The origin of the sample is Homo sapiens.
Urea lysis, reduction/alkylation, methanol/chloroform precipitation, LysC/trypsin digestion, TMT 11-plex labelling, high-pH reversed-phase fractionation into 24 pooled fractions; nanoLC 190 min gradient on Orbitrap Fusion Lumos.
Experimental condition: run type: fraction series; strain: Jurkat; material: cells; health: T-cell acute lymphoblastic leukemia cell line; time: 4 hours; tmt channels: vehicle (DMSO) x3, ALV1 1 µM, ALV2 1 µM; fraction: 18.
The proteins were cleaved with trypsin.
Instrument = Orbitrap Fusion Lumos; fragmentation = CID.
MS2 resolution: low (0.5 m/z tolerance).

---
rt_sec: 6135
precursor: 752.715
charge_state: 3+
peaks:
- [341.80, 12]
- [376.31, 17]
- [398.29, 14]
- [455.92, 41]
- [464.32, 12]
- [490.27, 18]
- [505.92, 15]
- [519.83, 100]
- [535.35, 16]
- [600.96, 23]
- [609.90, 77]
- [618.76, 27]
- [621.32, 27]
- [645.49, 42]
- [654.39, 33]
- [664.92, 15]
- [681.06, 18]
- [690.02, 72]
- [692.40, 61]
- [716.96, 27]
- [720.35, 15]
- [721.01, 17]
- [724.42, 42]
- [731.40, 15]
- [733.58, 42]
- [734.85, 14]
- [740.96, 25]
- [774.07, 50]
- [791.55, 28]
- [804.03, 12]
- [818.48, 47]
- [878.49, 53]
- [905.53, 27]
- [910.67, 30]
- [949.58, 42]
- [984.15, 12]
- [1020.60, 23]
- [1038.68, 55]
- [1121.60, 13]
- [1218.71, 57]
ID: [TMT6plex]-PAHFLDQPTAASVAMAEDR [0.99]
Molecular formula: C95[13C]4H155N26[15N]O31S; Calculated monoisotopic mass: 2255.1208 Da; Bond coverage: 14 of 18; Source protein: C2 domain-containing protein 3 (C2CD3, Q4AC94); Location: 979-997; Taxon: Homo sapiens; Neutral mass: 2255.123 Da
Identified fragments:
  341.80 b4++
  398.29 b2 or b5++
  455.92 b6++
  490.27 y4
  519.83 b7++
  535.35 b3
  600.96 y12-H2O++
  609.90 y12++
  618.76 b9++
  621.32 y5
  645.49 b10-H2O++
  654.39 b10++
  664.92 y13-H2O++
  681.06 b11-H2O++
  690.02 b11++
  692.40 y6
  731.40 y14++
  733.58 b12++
  774.07 b13-H2O++
  791.55 y7
  818.48 b14++
  878.49 y8
  910.67 b6
  949.58 y9
  984.15 b17++
  1020.60 y10
  1038.68 b7
  1121.60 y11
  1218.71 y12